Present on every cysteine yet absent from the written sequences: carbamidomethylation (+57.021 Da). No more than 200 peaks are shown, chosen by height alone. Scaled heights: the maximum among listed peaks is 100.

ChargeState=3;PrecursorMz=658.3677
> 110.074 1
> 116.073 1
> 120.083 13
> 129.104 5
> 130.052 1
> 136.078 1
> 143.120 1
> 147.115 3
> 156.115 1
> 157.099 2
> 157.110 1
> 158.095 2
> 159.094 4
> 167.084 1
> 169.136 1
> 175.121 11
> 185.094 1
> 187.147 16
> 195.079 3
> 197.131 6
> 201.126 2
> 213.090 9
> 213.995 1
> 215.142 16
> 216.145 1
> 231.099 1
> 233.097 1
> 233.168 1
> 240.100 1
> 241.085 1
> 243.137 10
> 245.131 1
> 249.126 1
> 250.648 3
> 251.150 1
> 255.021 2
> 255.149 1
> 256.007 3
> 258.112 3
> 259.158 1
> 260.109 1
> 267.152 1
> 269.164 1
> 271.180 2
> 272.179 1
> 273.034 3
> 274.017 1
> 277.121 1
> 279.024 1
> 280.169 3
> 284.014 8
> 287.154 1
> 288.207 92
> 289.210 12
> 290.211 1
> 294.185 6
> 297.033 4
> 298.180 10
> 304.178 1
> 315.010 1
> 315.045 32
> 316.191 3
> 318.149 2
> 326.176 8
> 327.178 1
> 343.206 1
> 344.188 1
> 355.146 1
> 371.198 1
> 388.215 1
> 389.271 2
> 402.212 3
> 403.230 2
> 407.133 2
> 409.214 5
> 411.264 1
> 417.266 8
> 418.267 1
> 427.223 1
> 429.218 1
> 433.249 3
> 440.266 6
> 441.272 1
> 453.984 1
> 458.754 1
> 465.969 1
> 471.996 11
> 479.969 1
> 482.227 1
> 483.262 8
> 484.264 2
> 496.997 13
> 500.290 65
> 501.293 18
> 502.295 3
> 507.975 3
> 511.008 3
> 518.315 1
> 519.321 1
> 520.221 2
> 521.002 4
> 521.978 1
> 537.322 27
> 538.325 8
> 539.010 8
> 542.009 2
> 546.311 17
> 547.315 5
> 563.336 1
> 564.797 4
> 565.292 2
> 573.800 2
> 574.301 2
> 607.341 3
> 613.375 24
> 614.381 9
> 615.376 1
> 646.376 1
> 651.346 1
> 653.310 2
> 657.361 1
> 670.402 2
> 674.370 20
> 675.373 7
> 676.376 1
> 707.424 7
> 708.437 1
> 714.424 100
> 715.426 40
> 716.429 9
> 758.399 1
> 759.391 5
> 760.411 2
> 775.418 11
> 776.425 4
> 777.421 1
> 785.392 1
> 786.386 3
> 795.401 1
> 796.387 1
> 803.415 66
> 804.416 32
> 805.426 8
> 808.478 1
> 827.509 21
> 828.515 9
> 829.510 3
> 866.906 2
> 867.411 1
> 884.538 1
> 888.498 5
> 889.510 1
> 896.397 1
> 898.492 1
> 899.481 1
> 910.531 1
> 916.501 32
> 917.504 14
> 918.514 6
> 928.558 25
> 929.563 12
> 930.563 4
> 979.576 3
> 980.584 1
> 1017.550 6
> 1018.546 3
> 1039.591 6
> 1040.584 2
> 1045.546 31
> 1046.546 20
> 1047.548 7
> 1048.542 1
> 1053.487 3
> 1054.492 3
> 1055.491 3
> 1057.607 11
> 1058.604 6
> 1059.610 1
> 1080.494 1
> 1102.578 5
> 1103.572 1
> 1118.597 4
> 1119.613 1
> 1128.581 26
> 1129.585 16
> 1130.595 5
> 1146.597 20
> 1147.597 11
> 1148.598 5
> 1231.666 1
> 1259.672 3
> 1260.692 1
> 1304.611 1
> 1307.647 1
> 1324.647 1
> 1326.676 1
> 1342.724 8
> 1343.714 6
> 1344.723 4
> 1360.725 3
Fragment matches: 120.083 is imm. F, 157.110 is y1-H2O+, 158.095 is y1-NH3+, 175.121 is y1+, 185.094 is internal PD-CO, 187.147 is internal TI-CO, 197.131 is internal TI-H2O, 213.090 is internal PD, 215.142 is internal TI, 216.145 is internal TI M+1, 231.099 is internal ET, 240.100 is internal EQ-H2O, 243.137 is internal LE, 250.648 is y4++, 251.150 is y4++ M+1, 258.112 is internal EQ, 271.180 is y2-NH3+, 287.154 is b2-NH3+, 288.207 is y2+, 289.210 is y2+ M+1, 290.211 is y2+ M+2, 298.180 is internal TIT-H2O, 304.178 is b2+, 316.191 is internal TIT, 326.176 is internal IPD, 327.178 is internal IPD M+1, 344.188 is internal LET, 371.198 is internal LEQ, 389.271 is a3+, 402.212 is b6++, 417.266 is b3+, 418.267 is b3+ M+1, 427.223 is internal TIPD, 458.754 is b7++, 483.262 is y4-NH3+, 484.264 is y4-NH3+ M+1, 500.290 is y4+, 501.293 is y4+ M+1, 502.295 is y4+ M+2, 518.315 is a4+, 546.311 is b4+, 547.315 is b4+ M+1, 564.797 is b9-H2O++, 565.292 is b9-NH3++, 573.800 is b9++, 574.301 is b9++ M+1, 613.375 is y5+, 614.381 is y5+ M+1, 646.376 is a5+, 674.370 is b5+, 675.373 is b5+ M+1, 676.376 is b5+ M+2, 714.424 is y6+, 715.426 is y6+ M+1, 716.429 is y6+ M+2, 775.418 is a6+, 776.425 is a6+ M+1, 777.421 is a6+ M+2, 786.386 is b6-NH3+, 803.415 is b6+, 804.416 is b6+ M+1, 805.426 is b6+ M+2, 827.509 is y7+, 828.515 is y7+ M+1, 898.492 is b7-H2O+, 899.481 is b7-NH3+, 916.501 is b7+, 917.504 is b7+ M+1, 918.514 is b7+ M+2, 928.558 is y8+, 929.563 is y8+ M+1, 930.563 is y8+ M+2, 1017.550 is a8+, 1018.546 is a8+ M+1, 1039.591 is y9-H2O+, 1045.546 is b8+, 1046.546 is b8+ M+1, 1047.548 is b8+ M+2, 1057.607 is y9+, 1058.604 is y9+ M+1, 1059.610 is y9+ M+2, 1118.597 is a9+, 1128.581 is b9-H2O+, 1129.585 is b9-H2O+ M+1, 1130.595 is b9-H2O+ M+2, 1146.597 is b9+, 1147.597 is b9+ M+1, 1148.598 is b9+ M+2, 1259.672 is b10+, 1342.724 is b11-H2O+, 1360.725 is b11+
Peptide call: RFLEQELETITIPDLR
Confidence: high, 99%
Formula: C88H145N23O28; Theoretical neutral mass: 1972.0629 Da; Precursor mass error: +9.3 ppm; Matched intensity: 77%; Bond coverage: 13 of 15; Source protein: Phospholipid transfer protein (PLTP, P55058); Protein positions: 40-55; Protein's organism: Homo sapiens; Observed mass: 1972.081 Da; Order not fixed by the main ion series: R1-F2, P13-D14

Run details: Organism(s): Homo sapiens. Fragmentation type: HCD.